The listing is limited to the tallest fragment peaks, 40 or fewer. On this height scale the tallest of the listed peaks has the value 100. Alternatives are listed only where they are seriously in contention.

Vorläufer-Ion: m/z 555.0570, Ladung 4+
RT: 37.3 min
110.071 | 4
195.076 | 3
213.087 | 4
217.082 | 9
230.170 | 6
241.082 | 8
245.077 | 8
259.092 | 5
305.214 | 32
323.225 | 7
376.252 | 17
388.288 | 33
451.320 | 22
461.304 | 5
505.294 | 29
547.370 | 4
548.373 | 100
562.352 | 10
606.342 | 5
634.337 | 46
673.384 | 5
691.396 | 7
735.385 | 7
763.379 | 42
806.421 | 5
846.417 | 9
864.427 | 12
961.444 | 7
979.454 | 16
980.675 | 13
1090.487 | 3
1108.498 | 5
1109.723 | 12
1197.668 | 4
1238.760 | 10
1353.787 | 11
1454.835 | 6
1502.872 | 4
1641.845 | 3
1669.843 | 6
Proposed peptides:
#1 [TMTpro]-AEEETDEEK[TMTpro]PK[TMTpro]: 0.99
Mods: a TMTpro tag on the N-terminus, a TMTpro tag on K9 and a TMTpro tag on K11
Formula: C77[13C]21H160N16[15N]6O34
Monoisotopic mass: 2216.1994 Da
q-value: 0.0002
Source protein: Ubiquitin carboxyl-terminal hydrolase 25 (Usp25, A0A8I5ZPF8)
Precursor neutral mass: 2216.199 Da
Assignments: 217.082 [TD internal], 241.082 [EE-H2O internal], 245.077 [DE internal], 259.092 [EE internal], 305.214 [whole tag], 376.252 [b1], 451.320 [y1], 505.294 [b2], 548.373 [y2], 562.352 [EK[TMTpro] internal], 606.342 [a3], 634.337 [b3], 673.384 [EEK[TMTpro]-H2O internal], 691.396 [EEK[TMTpro] internal], 735.385 [a4], 763.379 [b4], 806.421 [DEEK[TMTpro] internal], 846.417 [b5-H2O], 864.427 [b5], 961.444 [b6-H2O], 979.454 [b6], 980.675 [y3], 1090.487 [b7-H2O], 1108.498 [b7], 1109.723 [y4], 1238.760 [y5], 1353.787 [y6], 1454.835 [y7], 1641.845 [a9], 1669.843 [b9]

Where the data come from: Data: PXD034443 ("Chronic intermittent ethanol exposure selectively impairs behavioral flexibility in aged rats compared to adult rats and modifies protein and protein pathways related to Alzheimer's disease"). The sample originates from Rattus norvegicus. Recorded for this sample: material: hippocampus; time: young adult (8 weeks old at start); tmt mix: ethanol gavage and water gavage rats; fraction: 12. For digestion, trypsin was used. MS instrument: Q Exactive HF.